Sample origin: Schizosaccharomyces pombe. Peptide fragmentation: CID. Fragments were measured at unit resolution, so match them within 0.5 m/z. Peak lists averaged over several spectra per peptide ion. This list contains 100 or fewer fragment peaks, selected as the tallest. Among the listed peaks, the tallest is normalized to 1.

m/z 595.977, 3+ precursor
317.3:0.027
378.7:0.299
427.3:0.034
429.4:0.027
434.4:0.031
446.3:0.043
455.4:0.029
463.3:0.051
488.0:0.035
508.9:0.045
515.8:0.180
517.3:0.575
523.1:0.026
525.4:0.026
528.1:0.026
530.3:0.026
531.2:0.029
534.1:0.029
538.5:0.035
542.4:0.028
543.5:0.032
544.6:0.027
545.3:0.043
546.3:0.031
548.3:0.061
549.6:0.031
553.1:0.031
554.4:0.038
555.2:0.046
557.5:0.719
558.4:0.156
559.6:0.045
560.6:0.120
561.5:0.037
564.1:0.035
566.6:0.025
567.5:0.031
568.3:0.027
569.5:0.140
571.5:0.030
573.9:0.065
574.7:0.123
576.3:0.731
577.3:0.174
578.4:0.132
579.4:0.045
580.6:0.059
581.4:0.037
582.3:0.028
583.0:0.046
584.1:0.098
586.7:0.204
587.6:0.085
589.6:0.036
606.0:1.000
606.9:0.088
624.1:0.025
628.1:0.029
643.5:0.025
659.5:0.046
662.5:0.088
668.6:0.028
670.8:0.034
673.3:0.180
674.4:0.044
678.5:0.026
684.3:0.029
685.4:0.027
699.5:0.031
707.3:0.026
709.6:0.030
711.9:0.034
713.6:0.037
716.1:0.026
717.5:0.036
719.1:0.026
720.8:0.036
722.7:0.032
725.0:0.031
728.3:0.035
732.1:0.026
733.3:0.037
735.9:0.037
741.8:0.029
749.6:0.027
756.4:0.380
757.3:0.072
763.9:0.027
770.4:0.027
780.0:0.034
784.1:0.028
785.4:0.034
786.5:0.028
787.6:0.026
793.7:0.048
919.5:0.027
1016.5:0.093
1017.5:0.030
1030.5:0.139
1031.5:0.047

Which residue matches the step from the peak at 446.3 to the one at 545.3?
The difference is 99.0, which corresponds to valine (V), residue mass 99.1.

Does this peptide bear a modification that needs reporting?
No reportable modification.

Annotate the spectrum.
y4+ at 446.3, y5+ +V at 545.3, y7+ +PN at 756.4, y7++ at 378.7, y8+ +Y at 919.5, y9+ +P at 1016.5, y10++ +P at 557.5, y11++ +P at 606.0, y12++ +L at 662.5, b4+ at 463.3, b5+ +L at 576.3, b6+ +P at 673.3, b7+ +P at 770.4, b9+ +PY at 1030.5, b9++ at 515.8, b5+ 13C at 577.3, b6+ 13C at 674.4, y7+ 13C at 757.3, y9+ 13C at 1017.5, b9+ 13C at 1031.5

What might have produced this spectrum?
LSDFLPPPYPNVEAAR
Posterior probability: 99%

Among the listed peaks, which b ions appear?
b4, b5, b6, b7 and b9.

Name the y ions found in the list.
y4, y5, y7, y8, y9, y10, y11 and y12.

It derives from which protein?
Cytochrome c1, heme protein, mitochondrial (cyt1, O59680), residues 152 to 167.

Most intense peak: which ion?
The ion at m/z 606.0 is y11++, corresponding to the last 11 residues (PPPYPNVEAAR), charge 2+.